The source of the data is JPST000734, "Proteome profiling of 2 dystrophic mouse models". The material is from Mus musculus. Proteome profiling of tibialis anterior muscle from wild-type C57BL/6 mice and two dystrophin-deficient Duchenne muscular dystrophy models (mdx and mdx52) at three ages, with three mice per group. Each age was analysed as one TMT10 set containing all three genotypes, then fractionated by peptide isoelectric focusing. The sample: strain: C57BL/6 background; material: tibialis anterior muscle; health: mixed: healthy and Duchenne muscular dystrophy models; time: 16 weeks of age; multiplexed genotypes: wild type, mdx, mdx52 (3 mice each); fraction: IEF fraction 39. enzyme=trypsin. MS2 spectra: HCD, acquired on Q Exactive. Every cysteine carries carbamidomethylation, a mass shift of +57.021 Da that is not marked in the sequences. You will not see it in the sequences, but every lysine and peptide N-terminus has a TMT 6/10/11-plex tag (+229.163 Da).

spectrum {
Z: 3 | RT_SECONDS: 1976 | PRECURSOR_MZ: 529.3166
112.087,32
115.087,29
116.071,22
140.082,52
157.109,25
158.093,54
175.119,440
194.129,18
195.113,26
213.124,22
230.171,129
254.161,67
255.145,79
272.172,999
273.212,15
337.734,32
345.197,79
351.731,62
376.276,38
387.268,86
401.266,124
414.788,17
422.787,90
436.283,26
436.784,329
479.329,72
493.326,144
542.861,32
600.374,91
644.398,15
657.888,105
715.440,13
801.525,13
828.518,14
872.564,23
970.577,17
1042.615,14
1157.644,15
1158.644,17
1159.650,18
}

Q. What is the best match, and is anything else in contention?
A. N[Deamidated]KVAIVDDPR (prob. 99%)

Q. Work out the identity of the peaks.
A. y2 272.17, y1 175.12, b4^2 436.78, b5^2 493.33, whole tag 230.17, b3^2 401.27, b8^2 657.89, b7^2 600.37, b1 345.20, y2-NH3 255.15, y2-H2O 254.16, b2^2 351.73, y1-NH3 158.09, imm R-NH3 112.09, b6^2 542.86, y1-H2O 157.11, b4 872.56, b3 801.53

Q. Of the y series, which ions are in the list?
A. y1 and y2.

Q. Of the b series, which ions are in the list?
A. b1, b2, b3, b4, b5, b6, b7 and b8.